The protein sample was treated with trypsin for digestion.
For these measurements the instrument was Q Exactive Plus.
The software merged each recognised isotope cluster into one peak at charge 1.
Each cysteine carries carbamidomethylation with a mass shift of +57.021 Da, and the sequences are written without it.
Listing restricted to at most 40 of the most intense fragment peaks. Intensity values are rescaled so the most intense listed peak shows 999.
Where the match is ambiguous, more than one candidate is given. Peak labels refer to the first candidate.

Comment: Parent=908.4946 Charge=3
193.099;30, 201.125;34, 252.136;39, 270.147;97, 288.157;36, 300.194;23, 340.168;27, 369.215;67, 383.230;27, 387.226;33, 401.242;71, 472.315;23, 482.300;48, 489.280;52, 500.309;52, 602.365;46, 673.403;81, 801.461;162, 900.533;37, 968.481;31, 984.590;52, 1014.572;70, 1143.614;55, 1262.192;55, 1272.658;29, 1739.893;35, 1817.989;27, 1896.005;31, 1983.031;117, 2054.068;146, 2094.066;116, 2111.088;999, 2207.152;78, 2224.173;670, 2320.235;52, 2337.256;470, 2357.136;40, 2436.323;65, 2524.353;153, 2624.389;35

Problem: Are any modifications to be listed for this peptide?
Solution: No, none to report.

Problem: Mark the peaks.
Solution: {"489.28": "y4", "602.37": "y5 +L", "673.40": "y6 +A", "801.46": "y7 +Q", "900.53": "y8 +V", "1014.57": "y9 +N", "1143.61": "y10 +E", "1272.66": "y11 +E", "1739.89": "y15", "1896.01": "y16 +R", "1983.03": "y17 +S", "2054.07": "y18 +A", "2111.09": "y19 +G", "2224.17": "y20 +I", "2337.26": "y21 +L", "2436.32": "y22 +V", "1262.19": "y23^2+ +S", "2624.39": "y24 +T", "201.13": "b2 +VT", "288.16": "b3 +S", "387.23": "b4 +V", "500.31": "b5 +L", "984.59": "b10", "2094.07": "y19-NH3", "2207.15": "y20-NH3", "2320.24": "y21-NH3", "270.15": "b3-H2O", "369.22": "b4-H2O", "482.30": "b5-H2O", "472.32": "a5", "300.19": "internal-SVL", "401.24": "internal-TSVL"}

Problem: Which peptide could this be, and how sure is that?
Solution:
  VTSVLIGASRPEQLEENVQALSNLR - almost certain, 99%

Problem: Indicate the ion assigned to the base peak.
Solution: m/z: 2111.088 | Ion: y19 | Description: the last 19 residues (GASRPEQLEENVQALSNLR), charge 1+